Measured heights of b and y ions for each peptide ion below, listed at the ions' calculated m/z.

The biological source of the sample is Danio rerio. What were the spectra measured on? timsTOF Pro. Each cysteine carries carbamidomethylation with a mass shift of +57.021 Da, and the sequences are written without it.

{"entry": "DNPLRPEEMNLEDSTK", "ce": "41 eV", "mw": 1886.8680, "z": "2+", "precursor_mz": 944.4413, "peaks": [[450.219, 100, "y4"], [596.315, 94, "b5"], [335.193, 83, "y3"], [248.160, 64, "y2"], [1066.472, 43, "y9"], [327.130, 38, "b3"], [579.262, 37, "y5"], [937.430, 35, "y8"], [822.410, 34, "b7"], [806.389, 32, "y7"], [230.077, 30, "b2"], [1292.568, 29, "y11"], [693.368, 27, "b6"], [951.453, 21, "b8"], [692.346, 18, "y6"], [440.214, 17, "b4"], [1082.494, 7, "b9"], [1196.536, 7, "b10"], [1309.620, 7, "b11"]]}

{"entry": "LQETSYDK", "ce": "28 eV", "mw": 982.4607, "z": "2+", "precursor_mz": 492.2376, "peaks": [[242.150, 100, "b2"], [613.283, 84, "y5"], [262.140, 62, "y2"], [870.384, 47, "y7"], [742.325, 42, "y6"], [425.203, 39, "y3"], [371.193, 29, "b3"], [512.235, 14, "y4"]]}

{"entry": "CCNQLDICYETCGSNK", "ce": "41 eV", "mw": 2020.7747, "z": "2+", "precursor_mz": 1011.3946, "peaks": [[321.069, 100, "b2"], [435.112, 67, "b3"], [904.365, 63, "b7"], [666.288, 61, "y6"], [405.209, 56, "y4"], [563.170, 52, "b4"], [565.240, 51, "y5"], [261.156, 46, "y2"], [348.188, 39, "y3"], [1118.424, 38, "y9"], [791.281, 37, "b6"], [795.330, 32, "y7"], [1346.535, 24, "y11"], [676.254, 22, "b5"], [958.393, 11, "y8"], [1231.508, 11, "y10"]]}

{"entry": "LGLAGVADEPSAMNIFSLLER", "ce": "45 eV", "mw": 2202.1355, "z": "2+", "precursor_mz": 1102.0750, "peaks": [[511.324, 100, "b6"], [617.362, 100, "y5"], [417.246, 71, "y3"], [304.162, 66, "y2"], [1122.598, 62, "y9"], [412.255, 56, "b5"], [697.388, 52, "b8"], [284.197, 49, "b3"], [826.430, 49, "b9"], [355.234, 42, "b4"], [530.330, 37, "y4"], [1212.593, 37, "b13"], [1377.719, 32, "y12"], [582.361, 27, "b7"], [764.430, 26, "y6"], [923.483, 22, "b10"], [1193.635, 14, "y10"], [1081.552, 11, "b12"], [877.514, 10, "y7"], [991.557, 10, "y8"], [1280.667, 10, "y11"]]}

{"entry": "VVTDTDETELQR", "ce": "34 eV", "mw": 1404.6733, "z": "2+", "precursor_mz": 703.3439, "peaks": [[890.421, 100, "y7"], [646.352, 76, "y5"], [775.394, 53, "y6"], [545.304, 38, "y4"], [991.469, 35, "y8"], [416.262, 33, "y3"], [1207.544, 26, "y10"], [1106.496, 22, "y9"], [303.178, 21, "y2"], [199.144, 17, "b2"], [300.192, 15, "b3"], [415.219, 13, "b4"], [516.266, 13, "b5"], [631.293, 11, "b6"], [1103.510, 11, "b10"], [990.426, 4, "b9"], [760.336, 3, "b7"], [861.384, 3, "b8"]]}

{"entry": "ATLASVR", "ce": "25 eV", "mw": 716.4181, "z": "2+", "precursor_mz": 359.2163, "peaks": [[545.341, 100, "y5"], [432.257, 99, "y4"], [361.219, 22, "y3"], [646.388, 15, "y6"], [543.314, 12, "b6"], [274.187, 11, "y2"], [286.176, 3, "b3"]]}

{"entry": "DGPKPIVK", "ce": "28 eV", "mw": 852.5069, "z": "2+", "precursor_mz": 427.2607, "peaks": [[608.340, 100, "b6"], [495.256, 88, "b5"], [398.203, 86, "b4"], [707.409, 85, "b7"], [456.318, 82, "y4"], [584.413, 67, "y5"], [270.108, 64, "b3"], [246.181, 48, "y2"], [359.265, 33, "y3"], [681.466, 27, "y6"], [738.487, 15, "y7"]]}

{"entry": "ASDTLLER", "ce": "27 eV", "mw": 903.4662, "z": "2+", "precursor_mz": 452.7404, "peaks": [[631.377, 100, "y5"], [746.404, 57, "y6"], [304.162, 56, "y2"], [417.246, 56, "y3"], [375.151, 53, "b4"], [530.330, 43, "y4"], [274.103, 27, "b3"], [833.436, 12, "y7"]]}

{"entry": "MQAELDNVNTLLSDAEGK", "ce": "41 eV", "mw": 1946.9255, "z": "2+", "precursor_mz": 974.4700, "peaks": [[519.241, 100, "y5"], [719.357, 71, "y7"], [460.186, 69, "b4"], [260.106, 47, "b2"], [573.270, 47, "b5"], [404.214, 45, "y4"], [1015.451, 45, "b9"], [688.297, 44, "b6"], [333.177, 41, "y3"], [933.489, 41, "y9"], [606.273, 36, "y6"], [331.143, 36, "b3"], [901.408, 30, "b8"], [802.340, 24, "b7"], [1047.532, 21, "y10"], [1146.600, 21, "y11"], [1488.754, 15, "y14"], [832.441, 10, "y8"], [1342.667, 9, "b12"], [1260.643, 7, "y12"], [1375.670, 7, "y13"], [1688.834, 7, "y16"]]}

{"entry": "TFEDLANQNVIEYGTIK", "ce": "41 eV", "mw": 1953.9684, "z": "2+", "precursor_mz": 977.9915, "peaks": [[823.456, 100, "y7"], [493.193, 77, "b4"], [418.266, 70, "y4"], [606.277, 65, "b5"], [1462.790, 65, "y13"], [677.314, 64, "b6"], [922.524, 64, "y8"], [260.197, 56, "y2"], [581.329, 52, "y5"], [919.416, 52, "b8"], [1036.567, 50, "y9"], [710.372, 48, "y6"], [378.166, 44, "b3"], [791.357, 33, "b7"], [1349.706, 32, "y12"], [1132.527, 17, "b10"], [1245.611, 17, "b11"], [1278.669, 14, "y11"]]}

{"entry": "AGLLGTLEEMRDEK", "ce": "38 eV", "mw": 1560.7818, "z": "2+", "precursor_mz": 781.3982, "peaks": [[678.324, 100, "y5"], [276.155, 96, "y2"], [807.367, 88, "y6"], [242.150, 83, "b3"], [936.409, 64, "y7"], [391.182, 62, "y3"], [412.255, 61, "b5"], [513.303, 54, "b6"], [626.387, 50, "b7"], [547.283, 45, "y4"], [1049.493, 44, "y8"], [1015.513, 31, "b10"], [755.430, 29, "b8"], [1150.541, 27, "y9"], [1320.646, 25, "y11"], [1207.562, 22, "y10"], [1171.614, 18, "b11"], [884.472, 12, "b9"], [355.234, 11, "b4"], [1286.641, 11, "b12"]]}

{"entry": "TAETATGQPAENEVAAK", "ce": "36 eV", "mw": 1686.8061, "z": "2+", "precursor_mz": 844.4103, "peaks": [[760.347, 100, "b8"], [1285.638, 50, "y13"], [517.298, 45, "y5"], [1113.553, 39, "y11"], [575.267, 38, "b6"], [403.182, 30, "b4"], [474.219, 30, "b5"], [289.187, 29, "y3"], [928.473, 29, "y9"], [218.150, 21, "y2"], [1056.532, 20, "y10"], [1214.601, 17, "y12"], [1057.480, 11, "b11"], [631.341, 10, "y6"], [302.135, 9, "b3"], [760.384, 9, "y7"], [388.255, 8, "y4"], [632.289, 8, "b7"], [831.421, 8, "y8"], [928.437, 8, "b10"], [1386.686, 8, "y14"]]}

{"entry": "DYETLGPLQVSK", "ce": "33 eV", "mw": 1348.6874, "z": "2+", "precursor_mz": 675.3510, "peaks": [[728.430, 100, "y7"], [408.140, 85, "b3"], [671.409, 65, "y6"], [509.188, 63, "b4"], [234.145, 56, "y2"], [1071.604, 52, "y10"], [942.562, 49, "y9"], [333.213, 47, "y3"], [279.098, 39, "b2"], [841.514, 36, "y8"], [622.272, 33, "b5"], [461.272, 9, "y4"], [574.356, 9, "y5"]]}